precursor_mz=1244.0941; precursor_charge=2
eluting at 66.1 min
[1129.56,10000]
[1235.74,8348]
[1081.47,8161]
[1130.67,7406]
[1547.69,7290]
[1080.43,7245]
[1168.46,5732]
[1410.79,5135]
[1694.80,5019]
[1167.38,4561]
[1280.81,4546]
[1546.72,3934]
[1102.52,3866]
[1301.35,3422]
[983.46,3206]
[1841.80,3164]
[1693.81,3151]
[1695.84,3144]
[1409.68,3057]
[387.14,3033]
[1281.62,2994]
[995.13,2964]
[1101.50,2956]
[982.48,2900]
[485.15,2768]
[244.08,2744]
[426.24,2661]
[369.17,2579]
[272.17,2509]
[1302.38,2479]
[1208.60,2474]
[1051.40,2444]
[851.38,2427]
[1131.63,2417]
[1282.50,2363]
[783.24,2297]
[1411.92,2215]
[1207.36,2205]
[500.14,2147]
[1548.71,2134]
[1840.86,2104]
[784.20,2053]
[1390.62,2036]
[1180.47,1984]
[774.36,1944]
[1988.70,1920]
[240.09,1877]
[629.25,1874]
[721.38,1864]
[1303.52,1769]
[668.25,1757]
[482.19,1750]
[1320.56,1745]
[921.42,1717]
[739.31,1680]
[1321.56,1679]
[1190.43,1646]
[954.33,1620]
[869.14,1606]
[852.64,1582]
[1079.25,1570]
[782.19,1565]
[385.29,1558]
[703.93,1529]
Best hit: EQELFFFHELSPGSC(+57.02)FFLPR (secure, 99%)
Mods: carbamidomethylation on C15 | Theoretical neutral mass: 2486.1729 Da | Precursor error: +0.3 ppm | Matched intensity: 32% | Backbone bonds with an ion: 12 of 19 | Protein match: Threonine--tRNA ligase, mitochondrial (TARS2, Q9BW92) | Organism: Homo sapiens
Annotated peaks: b2-H2O = 240.09, y2 = 272.17, b3-H2O = 369.17, y3 = 385.29, b3 = 387.14, b4-H2O = 482.19, b4 = 500.14, b5-H2O = 629.25, y13^2 = 774.36, y15^2 = 921.42, y8 = 983.46, y9 = 1080.43, y10 = 1167.38, b9-NH3 = 1190.43, y11 = 1280.81, y11 13C = 1281.62, b10 = 1320.56, b10 13C = 1321.56, b11-NH3 = 1390.62, y12 = 1409.68, y13 = 1546.72, y14 = 1693.81, y15 = 1840.86

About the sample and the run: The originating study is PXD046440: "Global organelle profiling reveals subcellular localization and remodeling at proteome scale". The study's record names Homo sapiens and Human coronavirus OC43. Native immunoprecipitation of endogenously tagged proteins from HEK293 cells, on-bead tryptic digestion; reverse-phase nanoLC (EasyNano 1200) coupled to Orbitrap Fusion Lumos. Sample conditions: strain: HEK293; material: cells. Peptides were generated by digestion with trypsin. Mass spectrometer: Orbitrap Fusion Lumos. Fragmentation method: HCD. Fragment tolerance: 0.5 m/z.